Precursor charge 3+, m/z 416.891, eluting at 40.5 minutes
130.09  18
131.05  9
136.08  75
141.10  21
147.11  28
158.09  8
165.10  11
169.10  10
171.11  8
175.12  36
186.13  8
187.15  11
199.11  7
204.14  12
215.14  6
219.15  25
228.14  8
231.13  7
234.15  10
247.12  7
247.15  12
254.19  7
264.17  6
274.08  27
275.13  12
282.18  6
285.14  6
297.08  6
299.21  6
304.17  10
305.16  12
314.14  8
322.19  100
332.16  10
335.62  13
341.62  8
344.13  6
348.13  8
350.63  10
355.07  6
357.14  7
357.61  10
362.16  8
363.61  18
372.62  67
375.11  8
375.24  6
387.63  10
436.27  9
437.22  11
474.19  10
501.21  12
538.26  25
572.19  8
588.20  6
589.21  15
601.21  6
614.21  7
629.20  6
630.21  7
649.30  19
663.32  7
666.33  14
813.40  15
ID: LK[+57.0215]HFQTDFR
Estimated probability: 45%
Other possibilities: [+57.0215]-LKHFQTDFR [35%]; LKH[+57.0215]FQTDFR [5%]
The fragments leave the site open.
Observed mass: 1247.651 Da
Annotation (best match): b2-H2O++ (141.10); y1-NH3 (158.09); y1 (175.12); b2-NH3 (282.18); b2 (299.21); y2-NH3 (305.16); y2 (322.19); b3 (436.27); y3 (437.22); y4 (538.26); y5-NH3 (649.30); y5 (666.33); y6 (813.40)

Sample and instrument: The analysed material came from Bombyx mori. Sample conditions: material: whole animal; time: egg, freshly laid (white); stage: egg. enzyme=trypsin. Instrument: Orbitrap Exploris 480, HCD.